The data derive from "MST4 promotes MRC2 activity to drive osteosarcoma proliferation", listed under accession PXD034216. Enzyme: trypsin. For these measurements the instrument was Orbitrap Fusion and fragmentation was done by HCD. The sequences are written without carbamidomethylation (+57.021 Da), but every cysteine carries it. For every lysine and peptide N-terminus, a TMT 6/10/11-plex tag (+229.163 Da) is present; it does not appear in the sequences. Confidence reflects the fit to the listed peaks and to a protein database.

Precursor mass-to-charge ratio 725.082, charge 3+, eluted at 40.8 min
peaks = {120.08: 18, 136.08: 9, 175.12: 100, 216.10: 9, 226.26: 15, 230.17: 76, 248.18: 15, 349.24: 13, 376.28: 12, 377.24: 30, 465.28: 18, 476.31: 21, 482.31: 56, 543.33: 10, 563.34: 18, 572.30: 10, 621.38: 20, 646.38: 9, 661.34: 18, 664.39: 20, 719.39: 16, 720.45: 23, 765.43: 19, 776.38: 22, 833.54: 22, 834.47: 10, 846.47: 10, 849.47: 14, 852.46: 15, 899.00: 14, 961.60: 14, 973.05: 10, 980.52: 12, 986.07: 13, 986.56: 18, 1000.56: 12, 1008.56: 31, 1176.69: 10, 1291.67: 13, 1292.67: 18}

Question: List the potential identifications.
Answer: FVSTTSQNTQLVRPPIR (secure)

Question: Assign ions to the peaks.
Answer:
- 120.08: imm(F)
- 175.12: y1
- 216.10: int. SQ
- 230.17: tag ion
- 349.24: a1
- 377.24: b1
- 465.28: y4-NH3
- 476.31: b2
- 482.31: y4
- 563.34: b3
- 621.38: y5-NH3
- 646.38: b4-H2O
- 664.39: b4
- 720.45: y6-NH3
- 765.43: b5
- 833.54: y7-NH3
- 846.47: b13^2
- 849.47: y15^2
- 852.46: b6
- 899.00: y16^2
- 961.60: y8-NH3
- 980.52: b7
- 1176.69: y10-NH3

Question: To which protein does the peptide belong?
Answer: Cytoskeleton-associated protein 2 (CKAP2, Q8WWK9), residues 242 to 258.